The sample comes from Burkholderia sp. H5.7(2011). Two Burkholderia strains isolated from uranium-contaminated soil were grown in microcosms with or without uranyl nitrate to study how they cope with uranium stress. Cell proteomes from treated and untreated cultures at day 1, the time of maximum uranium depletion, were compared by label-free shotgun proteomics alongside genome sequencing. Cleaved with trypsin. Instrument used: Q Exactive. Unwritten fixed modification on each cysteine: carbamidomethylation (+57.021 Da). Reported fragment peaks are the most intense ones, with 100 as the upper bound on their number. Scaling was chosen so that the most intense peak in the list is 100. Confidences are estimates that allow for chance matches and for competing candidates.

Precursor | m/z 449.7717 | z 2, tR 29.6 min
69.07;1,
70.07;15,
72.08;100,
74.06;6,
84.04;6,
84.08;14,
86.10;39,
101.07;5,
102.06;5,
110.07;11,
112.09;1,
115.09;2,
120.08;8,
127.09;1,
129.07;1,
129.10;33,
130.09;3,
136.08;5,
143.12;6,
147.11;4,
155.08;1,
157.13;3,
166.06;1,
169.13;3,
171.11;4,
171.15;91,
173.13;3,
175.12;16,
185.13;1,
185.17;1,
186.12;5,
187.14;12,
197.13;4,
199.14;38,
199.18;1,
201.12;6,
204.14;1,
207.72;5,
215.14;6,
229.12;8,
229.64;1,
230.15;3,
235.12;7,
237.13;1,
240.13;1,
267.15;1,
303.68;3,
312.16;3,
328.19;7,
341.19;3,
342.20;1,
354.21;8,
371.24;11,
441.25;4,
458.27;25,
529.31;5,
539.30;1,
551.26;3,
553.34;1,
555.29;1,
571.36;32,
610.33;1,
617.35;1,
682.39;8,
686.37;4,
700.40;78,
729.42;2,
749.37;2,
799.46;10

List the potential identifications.
VVELSPVR, probability 99%

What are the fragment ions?
ion	m/z
y1	175.12
y3	371.24
y4	458.27
y4++	229.64
y5	571.36
y6	700.40
y7	799.46
b2	199.14
b3	328.19
y3-NH3	354.21
y4-NH3	441.25
y5-H2O	553.34
y6-H2O	682.39
a2	171.15
int PV-CO	169.13
int LS-CO	173.13
int PV	197.13
int LS	201.12
int VE	229.12
int VEL	342.20
P immonium	70.07
V immonium	72.08
E-H2O immonium	84.04
L/I immonium	86.10
E immonium	102.06
R-NH3 immonium	112.09

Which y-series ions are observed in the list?
y1, y3, y4, y5, y6 and y7.

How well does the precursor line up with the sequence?
Against the calculated m/z of 449.7715, the error is +0.5 ppm.